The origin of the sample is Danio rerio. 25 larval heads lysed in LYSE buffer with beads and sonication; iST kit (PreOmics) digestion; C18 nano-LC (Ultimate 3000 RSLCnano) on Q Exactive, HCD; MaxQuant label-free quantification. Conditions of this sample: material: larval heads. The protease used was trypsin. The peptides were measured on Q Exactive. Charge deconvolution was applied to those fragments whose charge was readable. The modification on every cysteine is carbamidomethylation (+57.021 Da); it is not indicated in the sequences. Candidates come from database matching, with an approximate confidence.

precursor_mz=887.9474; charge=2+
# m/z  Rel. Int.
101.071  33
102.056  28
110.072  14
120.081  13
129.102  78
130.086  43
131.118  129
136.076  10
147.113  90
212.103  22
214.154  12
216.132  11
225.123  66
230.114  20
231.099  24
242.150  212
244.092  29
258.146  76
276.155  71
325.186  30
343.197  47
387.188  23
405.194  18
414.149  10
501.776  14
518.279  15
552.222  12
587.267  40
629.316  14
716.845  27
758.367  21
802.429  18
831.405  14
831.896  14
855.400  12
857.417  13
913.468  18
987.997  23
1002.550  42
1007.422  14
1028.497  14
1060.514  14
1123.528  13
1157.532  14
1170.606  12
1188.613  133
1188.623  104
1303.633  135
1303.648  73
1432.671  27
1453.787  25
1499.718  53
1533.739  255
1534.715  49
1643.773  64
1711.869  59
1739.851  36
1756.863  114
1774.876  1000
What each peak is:
101.071,immonium Q
102.056,immonium E
129.102,y1-H2O
130.086,y1-NH3
147.113,y1
212.103,internal QT-H2O
214.154,a2
225.123,b2-NH3
230.114,internal QT
231.099,internal TE
242.150,b2
258.146,y2-H2O
276.155,y2
325.186,b3-H2O
343.197,b3
387.188,y3-H2O
405.194,y3
501.776,y8++
518.279,y4
587.267,b5
629.316,b11++
716.845,y12++
758.367,y13-H2O++
802.429,y6
831.405,y14++
1002.550,y8
1170.606,y10-H2O
1188.623,y10
1303.648,y11
1432.671,y12
1499.718,b13
1533.739,y13
1643.773,y14-H2O
1774.876,precursor
Proposed sequence: LQTEN[Deamidated]GELSRQLEEK [99%]
Molecular formula: C73H123N21O30; Theoretical neutral mass: 1773.8745 Da; Explained intensity: 74%; Cleavages seen: 11 of 14; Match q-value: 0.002; Observed mass: 1773.880 Da